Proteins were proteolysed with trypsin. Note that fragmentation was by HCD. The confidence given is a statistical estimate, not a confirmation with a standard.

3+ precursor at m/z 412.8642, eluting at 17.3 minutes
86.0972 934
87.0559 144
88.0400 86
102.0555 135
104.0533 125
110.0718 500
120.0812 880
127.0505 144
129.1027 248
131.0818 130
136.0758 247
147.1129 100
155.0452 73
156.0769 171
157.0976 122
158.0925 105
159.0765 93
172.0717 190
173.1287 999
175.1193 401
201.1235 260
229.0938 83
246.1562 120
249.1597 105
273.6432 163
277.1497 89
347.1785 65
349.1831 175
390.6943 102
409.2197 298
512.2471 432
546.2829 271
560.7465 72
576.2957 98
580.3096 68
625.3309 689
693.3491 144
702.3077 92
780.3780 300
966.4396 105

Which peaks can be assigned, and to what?
175.12 [y1 +R], 246.16 [y2 +A], 409.22 [y3 +Y], 546.28 [y4 +H], 273.64 [y4 2+], 693.35 [y5 +F], 347.18 [y5 2+], 780.38 [y6 +S], 390.69 [y6 2+], 966.44 [y8 +GE], 157.10 [b2 +VG], 158.09 [y1-NH3], 560.75 [y10-NH3 2+], 129.10 [a2], 172.07 [internal GN], 229.09 [internal GNG], 87.06 [imm. N], 102.06 [imm. E], 110.07 [imm. H], 120.08 [imm. F], 136.08 [imm. Y]

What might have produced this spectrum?
* VGNGESFHYAR: confident, 99%

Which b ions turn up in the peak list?
b2.